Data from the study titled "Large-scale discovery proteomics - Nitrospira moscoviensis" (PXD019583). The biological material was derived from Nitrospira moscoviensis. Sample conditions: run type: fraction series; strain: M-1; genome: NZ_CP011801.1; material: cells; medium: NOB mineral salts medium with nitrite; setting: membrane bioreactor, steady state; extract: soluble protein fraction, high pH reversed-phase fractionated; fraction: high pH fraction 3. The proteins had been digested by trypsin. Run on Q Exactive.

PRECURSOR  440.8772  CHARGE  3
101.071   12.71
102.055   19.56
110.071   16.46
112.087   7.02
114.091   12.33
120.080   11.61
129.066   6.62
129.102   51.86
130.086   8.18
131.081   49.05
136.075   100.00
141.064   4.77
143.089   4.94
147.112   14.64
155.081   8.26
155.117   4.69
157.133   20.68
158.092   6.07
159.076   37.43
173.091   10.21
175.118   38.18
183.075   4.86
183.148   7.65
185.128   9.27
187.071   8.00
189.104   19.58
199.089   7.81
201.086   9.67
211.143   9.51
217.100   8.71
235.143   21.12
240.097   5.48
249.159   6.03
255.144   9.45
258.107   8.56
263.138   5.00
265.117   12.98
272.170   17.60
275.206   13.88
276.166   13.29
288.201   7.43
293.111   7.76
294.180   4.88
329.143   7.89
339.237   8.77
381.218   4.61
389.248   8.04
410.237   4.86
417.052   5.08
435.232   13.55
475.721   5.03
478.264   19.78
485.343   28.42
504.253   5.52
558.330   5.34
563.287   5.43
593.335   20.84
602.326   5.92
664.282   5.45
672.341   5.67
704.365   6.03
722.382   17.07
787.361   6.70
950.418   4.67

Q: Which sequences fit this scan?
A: {"LAGEYDGHPSFK": 0.99}

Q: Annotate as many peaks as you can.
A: y1 (147.112), y2 (294.180), y3 (381.218), y4 (478.264), y6 (672.341), y7 (787.361), y8²⁺ (475.721), b2 (185.128), y1-H2O (129.102), y1-NH3 (130.086), a2 (157.133), internal AGE-H2O (240.097), internal AGE (258.107), Imm-E (102.055), Imm-H (110.071), Imm-F (120.080), Imm-Y (136.075)

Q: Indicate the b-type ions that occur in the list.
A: b2.